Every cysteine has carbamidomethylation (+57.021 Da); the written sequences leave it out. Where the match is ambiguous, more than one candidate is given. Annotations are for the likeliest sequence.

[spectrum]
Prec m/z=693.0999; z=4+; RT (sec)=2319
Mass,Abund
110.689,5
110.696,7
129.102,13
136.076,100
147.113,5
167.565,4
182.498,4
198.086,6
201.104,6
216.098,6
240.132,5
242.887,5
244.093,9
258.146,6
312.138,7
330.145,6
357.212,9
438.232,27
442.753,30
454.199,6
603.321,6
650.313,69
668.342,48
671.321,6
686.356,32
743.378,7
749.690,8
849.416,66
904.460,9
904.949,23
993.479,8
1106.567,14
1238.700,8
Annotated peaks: 129.10 is y1-H2O | 136.08 is Y immonium | 147.11 is y1 | 198.09 is internal-SQ-H2O | 216.10 is internal-SQ | 244.09 is internal-NE | 258.15 is y2-NH3 | 312.14 is internal-PMT-H2O | 330.15 is internal-PMT | 357.21 is b3 | 438.23 is y3 | 603.32 is y10++ | 650.31 is y5 | 668.34 is b6-H2O | 686.36 is b6 | 849.42 is b7 | 904.46 is y16++ | 1106.57 is b10
Ranked matches:
- KVEPMTYLGSSQNEVLNTKPDYQK: probable
Mods: none
Theoretical neutral mass: 2768.3691 Da
Mass error: +0.5 ppm
From protein: Kinetochore-associated protein DSN1 homolog (DSN1, Q9H410)
Residues: 253-276
Stretches of unproven order: K1-E3, P4-T6, G9-S10, S11-E14, V15-K19, P20-D21, Y22-Q23

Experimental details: Derived from Homo sapiens. Ions fragmented via HCD.